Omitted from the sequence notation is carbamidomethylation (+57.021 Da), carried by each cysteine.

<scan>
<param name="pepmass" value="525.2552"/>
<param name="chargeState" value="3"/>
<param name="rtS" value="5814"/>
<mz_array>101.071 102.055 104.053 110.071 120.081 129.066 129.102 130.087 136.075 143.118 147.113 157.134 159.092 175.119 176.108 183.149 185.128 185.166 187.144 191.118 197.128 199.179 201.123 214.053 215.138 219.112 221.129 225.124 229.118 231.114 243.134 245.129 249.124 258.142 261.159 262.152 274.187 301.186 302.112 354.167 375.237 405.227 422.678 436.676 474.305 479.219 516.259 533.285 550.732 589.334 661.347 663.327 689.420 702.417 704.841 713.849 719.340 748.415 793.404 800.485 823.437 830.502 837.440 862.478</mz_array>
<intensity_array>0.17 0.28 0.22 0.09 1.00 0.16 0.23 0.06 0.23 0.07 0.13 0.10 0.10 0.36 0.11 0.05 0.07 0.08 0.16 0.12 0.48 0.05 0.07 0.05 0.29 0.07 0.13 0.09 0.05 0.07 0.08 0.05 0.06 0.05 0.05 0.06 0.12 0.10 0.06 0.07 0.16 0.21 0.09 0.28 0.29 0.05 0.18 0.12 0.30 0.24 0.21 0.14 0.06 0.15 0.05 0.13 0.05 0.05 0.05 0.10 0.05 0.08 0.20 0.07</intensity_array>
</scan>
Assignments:
175.119	y1 +R
262.152	y2 +S
375.237	y3 +L
474.305	y4 +V
589.334	y5 +D
702.417	y6 +I
663.327	y12(2+)
713.849	y13(2+) +T
249.124	b2 +FT
704.841	y13-H2O(2+)
231.114	b2-H2O
221.129	a2
101.071	imm Q
120.081	imm F
Putative IDs:
  FTALQSGEIDVLSR, carrying a calcium ion in place of two protons (+37.947 Da) at an undetermined site | strong, 90%
Neutral mass: 1572.744 Da

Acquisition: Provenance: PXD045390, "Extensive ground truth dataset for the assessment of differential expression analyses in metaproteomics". Protease used: trypsin. The instrument in this experiment was Orbitrap Exploris 480; ions were fragmented by HCD.